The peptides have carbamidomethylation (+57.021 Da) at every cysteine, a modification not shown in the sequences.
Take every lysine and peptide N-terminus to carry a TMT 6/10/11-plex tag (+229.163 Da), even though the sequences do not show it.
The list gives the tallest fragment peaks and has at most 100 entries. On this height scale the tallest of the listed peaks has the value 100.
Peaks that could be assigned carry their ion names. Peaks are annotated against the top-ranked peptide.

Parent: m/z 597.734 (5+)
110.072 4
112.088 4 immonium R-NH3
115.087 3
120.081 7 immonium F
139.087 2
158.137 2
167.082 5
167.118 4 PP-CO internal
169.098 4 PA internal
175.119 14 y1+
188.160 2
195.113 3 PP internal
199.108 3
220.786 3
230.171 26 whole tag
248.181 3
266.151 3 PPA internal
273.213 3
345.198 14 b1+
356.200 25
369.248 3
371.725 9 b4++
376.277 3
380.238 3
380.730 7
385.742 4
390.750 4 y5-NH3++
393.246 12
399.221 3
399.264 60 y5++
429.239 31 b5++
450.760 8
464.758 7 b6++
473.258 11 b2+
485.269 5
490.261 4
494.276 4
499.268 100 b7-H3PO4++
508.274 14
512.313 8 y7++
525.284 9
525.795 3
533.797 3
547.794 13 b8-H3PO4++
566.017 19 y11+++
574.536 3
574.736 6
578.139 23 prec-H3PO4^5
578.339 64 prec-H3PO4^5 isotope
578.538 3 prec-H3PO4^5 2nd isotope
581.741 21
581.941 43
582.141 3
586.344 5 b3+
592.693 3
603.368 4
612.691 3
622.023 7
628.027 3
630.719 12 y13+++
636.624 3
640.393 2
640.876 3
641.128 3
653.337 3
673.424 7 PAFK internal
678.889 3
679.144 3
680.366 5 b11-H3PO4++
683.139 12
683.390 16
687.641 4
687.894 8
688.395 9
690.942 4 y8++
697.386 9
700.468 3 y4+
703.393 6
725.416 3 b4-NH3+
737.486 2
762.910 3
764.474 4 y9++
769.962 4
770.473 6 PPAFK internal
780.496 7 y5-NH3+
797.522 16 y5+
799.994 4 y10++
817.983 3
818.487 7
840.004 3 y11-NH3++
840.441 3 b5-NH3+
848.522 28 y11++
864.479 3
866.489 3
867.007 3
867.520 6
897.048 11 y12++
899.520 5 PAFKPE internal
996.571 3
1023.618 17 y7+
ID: DQLRDAS(ph)PPPAFKPEPPKAR (prob. 99%)
Calculated monoisotopic mass: 2983.6253 Da
From protein: Tight junction protein 2 (Tjp2, Q9Z0U1)
Position in protein: 962-981
Neutral mass: 2983.634 Da
Order taken from the database: P14-E15, P17-A19

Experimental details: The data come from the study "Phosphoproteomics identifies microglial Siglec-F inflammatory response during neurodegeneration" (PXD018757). The material is from Mus musculus. The sample: method: TMT labelled, phosphopeptide enrichment, LC-MS/MS. Digestion was done with trypsin. The fragments were produced by HCD.